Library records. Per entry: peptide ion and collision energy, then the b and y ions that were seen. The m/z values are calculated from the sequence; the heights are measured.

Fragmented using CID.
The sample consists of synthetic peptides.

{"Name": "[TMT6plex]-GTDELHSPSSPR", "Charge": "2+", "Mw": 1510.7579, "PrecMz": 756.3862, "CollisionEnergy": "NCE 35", "mz": [272.172,287.192,359.204,388.239,441.730,446.236,485.246,503.266,533.772,543.289,577.288,613.294,620.804,630.321,632.309,669.330,745.393,767.379,880.464,882.452,969.484,1009.506,1066.537,1124.533,1153.569,1225.581,1240.601,1337.653], "I": [5,3,3,6,4,2,11,100,3,36,3,4,2,32,41,3,16,19,33,30,28,81,1,7,3,3,3,7], "assignment": ["y2","b1","y3","b2","b6^2+","y4","b7^2+","b3","b8^2+","y5","b9^2+","y11^2+","b10^2+","y6","b4","b11^2+","b5","y7","y8","b6","b7","y9","b8","y10","b9","y11","b10","b11"]}

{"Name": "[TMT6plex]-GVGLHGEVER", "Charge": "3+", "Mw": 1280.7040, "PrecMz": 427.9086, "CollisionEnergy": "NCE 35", "mz": [175.119,287.192,304.162,347.216,363.680,375.727,386.260,403.230,440.248,443.282,448.733,489.782,532.273,554.303,556.366,589.294,693.424,726.353], "I": [9,1,2,45,68,13,2,18,21,17,1,6,12,22,95,100,1,5], "assignment": ["y1","b1","y2","b5^2+","y6^2+","b6^2+","b2","y3","b7^2+","b3","y8^2+","b8^2+","y4","b9^2+","b4","y5","b5","y6"]}

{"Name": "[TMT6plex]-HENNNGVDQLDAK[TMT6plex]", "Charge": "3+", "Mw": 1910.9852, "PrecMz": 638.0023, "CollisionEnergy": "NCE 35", "mz": [248.639,367.229,376.276,402.245,419.704,447.313,448.215,459.758,496.272,497.749,509.293,555.262,562.340,594.825,610.315,619.292,651.846,675.424,724.358,733.347,768.866,773.389,803.482,838.401,895.422,918.509,994.490,1109.517], "I": [3,2,30,2,5,36,47,1,3,30,4,34,96,3,18,100,8,95,13,63,36,1,10,4,2,19,9,5], "assignment": ["b2^2+","b1","y1","y5^2+","b5^2+","y2","b6^2+","y6^2+","b2","b7^2+","y7^2+","b8^2+","y3","y9^2+","b3","b9^2+","y10^2+","y4","b4","b11^2+","b12^2+","y12^2+","y5","b5","b6","y6","b7","b8"]}

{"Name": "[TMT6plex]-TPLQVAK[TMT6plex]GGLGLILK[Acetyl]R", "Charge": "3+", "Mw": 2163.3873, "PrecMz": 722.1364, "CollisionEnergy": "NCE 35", "mz": [331.218,345.224,458.309,541.355,571.393,598.892,627.403,655.913,663.445,669.413,684.477,698.964,712.456,741.498,748.498,768.482,797.508,812.527,839.519,854.582,869.069,910.592,911.604,917.596,968.625,995.645,1325.883,1396.920], "I": [12,1,2,2,2,13,5,3,6,6,2,10,5,16,8,3,14,7,5,22,4,14,6,100,24,14,2,2], "assignment": ["b1","y2","y3","b3","y4","b7^2+","b8^2+","b9^2+","y10^2+","b4","y5","y11^2+","b10^2+","y6","y12^2+","b5","b12^2+","y13^2+","b6","y7","y14^2+","b14^2+","y8","y15^2+","y9","b15^2+","y10","y11"]}

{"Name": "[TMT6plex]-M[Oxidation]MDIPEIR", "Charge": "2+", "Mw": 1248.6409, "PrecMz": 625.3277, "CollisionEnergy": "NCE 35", "mz": [175.119,288.203,417.246,508.246,514.298,627.382,736.357,742.409,873.450,962.452,1075.536], "I": [1,100,2,1,11,3,17,1,1,77,7], "assignment": ["y1","y2","y3","b2","y4","y5","b4","y6","y7","b6","b7"]}

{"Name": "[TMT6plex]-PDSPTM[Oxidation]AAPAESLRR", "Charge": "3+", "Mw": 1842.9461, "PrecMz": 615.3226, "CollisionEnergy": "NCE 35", "mz": [414.738,442.250,701.859,828.469,835.424], "I": [40,80,100,40,40], "assignment": ["y7^2+","b2","y13^2+","y7","b14^2+"]}

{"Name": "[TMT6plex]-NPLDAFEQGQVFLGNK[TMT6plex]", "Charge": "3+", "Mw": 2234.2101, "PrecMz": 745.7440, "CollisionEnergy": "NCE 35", "mz": [344.213,376.276,404.250,490.319,517.813,546.324,547.340,554.350,610.353,660.424,669.377,674.875,807.493,887.482,906.561,1016.525,1091.641,1144.584,1201.605,1329.664,1428.732], "I": [7,21,5,29,5,12,100,7,5,29,14,2,55,19,10,12,2,7,2,5,5], "assignment": ["b1","y1","y5^2+","y2","y7^2+","y8^2+","y3","b3","y9^2+","y4","b4","y10^2+","y5","b6","y6","b7","y8","b8","b9","b10","b11"]}